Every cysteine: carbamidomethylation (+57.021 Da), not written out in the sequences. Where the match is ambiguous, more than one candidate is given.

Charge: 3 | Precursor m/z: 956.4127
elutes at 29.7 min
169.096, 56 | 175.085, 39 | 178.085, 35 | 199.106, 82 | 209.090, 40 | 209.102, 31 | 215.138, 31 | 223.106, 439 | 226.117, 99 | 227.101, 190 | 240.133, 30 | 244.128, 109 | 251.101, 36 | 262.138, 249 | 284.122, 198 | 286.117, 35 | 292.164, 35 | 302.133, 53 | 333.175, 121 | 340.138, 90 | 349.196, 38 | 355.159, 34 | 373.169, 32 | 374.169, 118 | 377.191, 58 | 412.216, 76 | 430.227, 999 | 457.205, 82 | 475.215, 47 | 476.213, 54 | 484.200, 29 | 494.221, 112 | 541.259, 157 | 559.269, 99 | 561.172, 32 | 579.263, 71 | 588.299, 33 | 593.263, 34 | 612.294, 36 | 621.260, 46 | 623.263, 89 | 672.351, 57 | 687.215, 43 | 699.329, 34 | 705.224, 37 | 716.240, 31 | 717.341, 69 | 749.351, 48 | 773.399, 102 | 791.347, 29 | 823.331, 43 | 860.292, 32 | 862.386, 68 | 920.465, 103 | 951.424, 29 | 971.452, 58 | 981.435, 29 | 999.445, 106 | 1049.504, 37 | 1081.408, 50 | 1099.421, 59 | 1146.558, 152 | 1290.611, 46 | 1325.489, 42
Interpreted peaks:
ion	m/z
y2 +DK	262.14
y3 +A	333.18
y4 +P	430.23
y5 +E	559.27
y6 +L	672.35
y7 +T	773.40
y8 +F	920.47
y9 +E	1049.50
y10 +P	1146.56
y12 +GS	1290.61
b2 +SY	251.10
b4 +KD	494.22
b5 +E	623.26
b7 +PA	791.35
b8 +A	862.39
b9 +H	999.45
y2-H2O	244.13
y4-H2O	412.22
y5-H2O	541.26
b4-H2O	476.21
b9-H2O	981.44
a2	223.11
a9	971.45
int(PA)	169.10
int(EP-CO)	199.11
int(EP-H2O)	209.09
int(AH)	209.10
int(TL)	215.14
int(EP)	227.10
int(PAA)	240.13
int(PAD)	284.12
int(YK)	292.16
int(HW[+15.9949])	340.14
int(KDE-H2O)	355.16
int(KDE)	373.17
int(PEF)	374.17
int(PAAH)	377.19
int(PEFT)	475.22
int(PAAHW[+15.9949])	579.26
int(PEFTL)	588.30
int(PEFTLE)	717.34
Plausible peptides: {"SYKDEPAAHW[+15.9949]TCDGSPEFTLEPADK": "60%"}

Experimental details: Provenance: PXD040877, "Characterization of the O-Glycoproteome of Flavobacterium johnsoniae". Organism(s): Flavobacterium johnsoniae UW101. The study characterises the O-glycoproteome of the gliding Bacteroidota bacterium Flavobacterium johnsoniae, identifying glycosylation sites and the major glycan structure. Cells were fractionated into membrane (cell envelope), soluble and culture fluid fractions. Each fraction was separated by SDS-PAGE into 12 bands and analysed. The sample: strain: UW101; material: soluble fraction; extract: SDS-PAGE gel bands, trypsin digest. Digestion was done with trypsin. MS used: Orbitrap Fusion Lumos.